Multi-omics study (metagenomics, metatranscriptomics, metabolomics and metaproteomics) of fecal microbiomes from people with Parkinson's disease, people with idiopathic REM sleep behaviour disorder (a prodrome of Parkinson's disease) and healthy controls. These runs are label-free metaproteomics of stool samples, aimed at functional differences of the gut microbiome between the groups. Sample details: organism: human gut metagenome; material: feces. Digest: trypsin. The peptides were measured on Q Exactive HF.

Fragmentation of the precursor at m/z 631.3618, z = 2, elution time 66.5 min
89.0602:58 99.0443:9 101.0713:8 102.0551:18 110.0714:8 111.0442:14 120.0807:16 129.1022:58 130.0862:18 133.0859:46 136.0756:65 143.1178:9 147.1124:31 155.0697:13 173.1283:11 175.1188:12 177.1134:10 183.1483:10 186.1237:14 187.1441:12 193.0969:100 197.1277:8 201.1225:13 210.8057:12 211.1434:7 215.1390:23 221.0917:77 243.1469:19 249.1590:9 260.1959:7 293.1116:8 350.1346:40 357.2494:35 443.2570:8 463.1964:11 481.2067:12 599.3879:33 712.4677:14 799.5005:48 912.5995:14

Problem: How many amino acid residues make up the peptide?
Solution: The peptide is 12 residues long.

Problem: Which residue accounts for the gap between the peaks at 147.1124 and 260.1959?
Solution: Here the gap is 113.0835, a match for leucine or isoleucine (L/I) with its residue mass of 113.0841.

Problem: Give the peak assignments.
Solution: 102.06 [immonium E], 129.10 [y1-H2O], 130.09 [y1-NH3], 136.08 [immonium Y], 147.11 [y1], 173.13 [int(IS-CO)], 183.15 [int(PI-CO)], 186.12 [int(GK)], 193.10 [a2], 201.12 [int(IS)], 211.14 [int(PI)], 221.09 [b2], 243.15 [int(GGK)], 260.20 [y2], 293.11 [int(YE)], 350.13 [b3], 357.25 [y3], 599.39 [y6], 712.47 [y7], 799.50 [y8], 912.60 [y9]

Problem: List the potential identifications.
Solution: GYEISLGGKPIK 99%

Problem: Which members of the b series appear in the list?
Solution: b2 and b3.

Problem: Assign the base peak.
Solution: You are looking at a2 at m/z 193.0969, which corresponds to the first 2 residues (GY), charge 1+, minus CO.